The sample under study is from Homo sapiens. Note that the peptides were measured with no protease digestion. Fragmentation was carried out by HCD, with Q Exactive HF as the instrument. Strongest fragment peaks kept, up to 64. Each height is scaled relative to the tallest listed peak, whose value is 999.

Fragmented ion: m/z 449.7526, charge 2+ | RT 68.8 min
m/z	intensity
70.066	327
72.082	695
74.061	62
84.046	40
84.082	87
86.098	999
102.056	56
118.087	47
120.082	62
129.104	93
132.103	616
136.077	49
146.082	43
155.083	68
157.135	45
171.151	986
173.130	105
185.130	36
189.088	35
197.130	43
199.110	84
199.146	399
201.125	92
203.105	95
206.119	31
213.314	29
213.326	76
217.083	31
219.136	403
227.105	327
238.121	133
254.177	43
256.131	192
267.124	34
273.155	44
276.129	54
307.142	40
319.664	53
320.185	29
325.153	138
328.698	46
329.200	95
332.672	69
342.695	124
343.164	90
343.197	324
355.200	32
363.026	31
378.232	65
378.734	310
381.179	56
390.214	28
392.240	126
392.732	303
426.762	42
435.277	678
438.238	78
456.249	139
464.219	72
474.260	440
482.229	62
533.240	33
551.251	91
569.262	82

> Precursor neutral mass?
Result 897.491 Da; calc: (m/z − 1.00728) × 2.

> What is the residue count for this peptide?
9 residues.

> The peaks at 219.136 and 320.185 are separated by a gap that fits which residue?
A gap of 101.049 fits threonine (T), residue mass 101.048.

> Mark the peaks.
132.10 -> y1+ +L | 219.14 -> y2+ +S | 320.19 -> y3+ +T | 474.26 -> y5+ +PG | 199.15 -> b2+ +VV | 201.13 -> y2-H2O+ | 456.25 -> y5-H2O+ | 171.15 -> a2+ | 155.08 -> int(PG) | 189.09 -> int(TS) | 197.13 -> int(VP) | 199.11 -> int(PE-CO) | 227.11 -> int(PE) | 238.12 -> int(PGT-H2O) | 256.13 -> int(PGT) | 343.16 -> int(PGTS) | 381.18 -> int(PEPG) | 482.23 -> int(PEPGT) | 569.26 -> int(PEPGTS) | 70.07 -> imm P | 72.08 -> imm V | 74.06 -> imm T | 84.05 -> imm E-H2O | 86.10 -> imm L/I | 102.06 -> imm E

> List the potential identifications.
VVPEPGTSL
How sure: 0.99

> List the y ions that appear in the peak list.
y1, y2, y3 and y5.